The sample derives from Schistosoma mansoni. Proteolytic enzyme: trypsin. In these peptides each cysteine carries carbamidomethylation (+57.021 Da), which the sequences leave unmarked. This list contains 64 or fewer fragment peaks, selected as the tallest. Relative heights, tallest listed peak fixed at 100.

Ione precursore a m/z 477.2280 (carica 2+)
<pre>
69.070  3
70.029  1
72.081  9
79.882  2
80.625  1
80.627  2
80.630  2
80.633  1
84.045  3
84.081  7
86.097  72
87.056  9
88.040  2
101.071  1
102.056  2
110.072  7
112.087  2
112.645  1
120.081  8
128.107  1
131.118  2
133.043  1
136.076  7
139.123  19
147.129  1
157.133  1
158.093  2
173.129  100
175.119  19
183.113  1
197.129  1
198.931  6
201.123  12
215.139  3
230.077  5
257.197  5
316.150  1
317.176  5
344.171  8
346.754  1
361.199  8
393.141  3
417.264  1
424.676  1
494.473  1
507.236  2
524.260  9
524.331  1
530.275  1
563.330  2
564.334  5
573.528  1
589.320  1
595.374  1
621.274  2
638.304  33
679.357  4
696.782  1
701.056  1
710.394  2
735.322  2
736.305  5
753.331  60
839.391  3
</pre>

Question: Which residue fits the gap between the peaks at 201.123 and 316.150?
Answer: The residue matching the gap of 115.027 is aspartate (D), residue mass 115.027.

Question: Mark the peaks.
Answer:
m/z 86.097: imm L/I
m/z 87.056: imm N
m/z 88.040: imm D
m/z 112.087: imm R-NH3
m/z 136.076: imm Y
m/z 158.093: y1-NH3
m/z 173.129: a2
m/z 175.119: y1
m/z 183.113: b2-H2O
m/z 201.123: b2
m/z 230.077: internal-DN
m/z 316.150: b3
m/z 344.171: y2-NH3
m/z 361.199: y2
m/z 393.141: internal-DNY
m/z 507.236: y3-NH3
m/z 524.260: y3
m/z 621.274: y4-NH3
m/z 638.304: y4
m/z 735.322: y5-H2O
m/z 736.305: y5-NH3
m/z 753.331: y5

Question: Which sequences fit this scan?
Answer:
1. SLDNYWR, confident

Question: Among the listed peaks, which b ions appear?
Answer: b2 and b3.